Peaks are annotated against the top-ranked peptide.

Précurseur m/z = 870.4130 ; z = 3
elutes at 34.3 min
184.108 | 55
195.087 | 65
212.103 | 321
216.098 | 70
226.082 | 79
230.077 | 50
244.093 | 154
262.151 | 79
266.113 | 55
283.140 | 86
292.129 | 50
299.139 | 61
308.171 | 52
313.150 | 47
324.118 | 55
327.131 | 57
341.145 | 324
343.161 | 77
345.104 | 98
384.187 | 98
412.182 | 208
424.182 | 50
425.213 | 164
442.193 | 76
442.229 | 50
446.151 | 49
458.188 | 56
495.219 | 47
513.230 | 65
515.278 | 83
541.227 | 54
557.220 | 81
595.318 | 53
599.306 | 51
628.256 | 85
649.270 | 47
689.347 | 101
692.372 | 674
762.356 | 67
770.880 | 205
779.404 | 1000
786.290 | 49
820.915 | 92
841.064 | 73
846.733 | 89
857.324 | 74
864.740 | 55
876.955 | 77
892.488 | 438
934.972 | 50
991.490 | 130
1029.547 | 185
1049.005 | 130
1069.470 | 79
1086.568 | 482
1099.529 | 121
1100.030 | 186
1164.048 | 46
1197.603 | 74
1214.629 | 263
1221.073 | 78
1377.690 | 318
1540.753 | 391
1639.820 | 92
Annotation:
m/z 184.108: int PN-CO
m/z 195.087: int GH
m/z 212.103: int PN
m/z 216.098: int NE-CO
m/z 226.082: int NE-H2O
m/z 230.077: int DGG
m/z 244.093: int NE
m/z 262.151: y2
m/z 266.113: b3-NH3
m/z 283.140: b3
m/z 292.129: int YQ
m/z 308.171: int GHI
m/z 341.145: int PNE
m/z 343.161: int GGDL
m/z 345.104: int DGGD
m/z 384.187: a4
m/z 412.182: b4
m/z 425.213: y3
m/z 442.193: int PNET
m/z 495.219: b5-H2O
m/z 513.230: b5
m/z 515.278: y9 2+
m/z 557.220: int PNETD
m/z 595.318: y5
m/z 599.306: y11-NH3 2+
m/z 628.256: b6
m/z 689.347: y12 2+
m/z 692.372: y6
m/z 770.880: y13 2+
m/z 779.404: y7
m/z 846.733: y23 3+
m/z 857.324: b9
m/z 864.740: p-NH3 3+
m/z 876.955: y15 2+
m/z 892.488: y8
m/z 991.490: y18 2+
m/z 1029.547: y9
m/z 1049.005: y19 2+
m/z 1069.470: b11
m/z 1086.568: y10
m/z 1099.529: y20 2+
m/z 1100.030: y20 2+ isotope
m/z 1164.048: y21 2+
m/z 1197.603: y11-NH3
m/z 1214.629: y11
m/z 1221.073: y22 2+
m/z 1377.690: y12
m/z 1540.753: y13
m/z 1639.820: y14
Hits:
#1 APNETDGGDLVYYQGHISPGIYSR	99%
Formula: C115H169N31O39; Precursor error: -0.9 ppm; Backbone bonds with an ion: 19 of 23; Protein: Pyruvate dehydrogenase E1 component (aceE, B6ELF6); Order not fixed by the main ion series: G7-D9, G20-I21, S23-R24

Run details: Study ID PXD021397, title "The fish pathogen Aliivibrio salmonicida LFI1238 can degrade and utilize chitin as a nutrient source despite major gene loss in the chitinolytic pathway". Organism(s): Aliivibrio salmonicida LFI1238. The sample: strain: LFI1238; medium: minimal medium with 1% beta-chitin as sole carbon source; time: mid-exponential phase. Proteins were subjected to digestion with trypsin. Instrument: Q Exactive, HCD.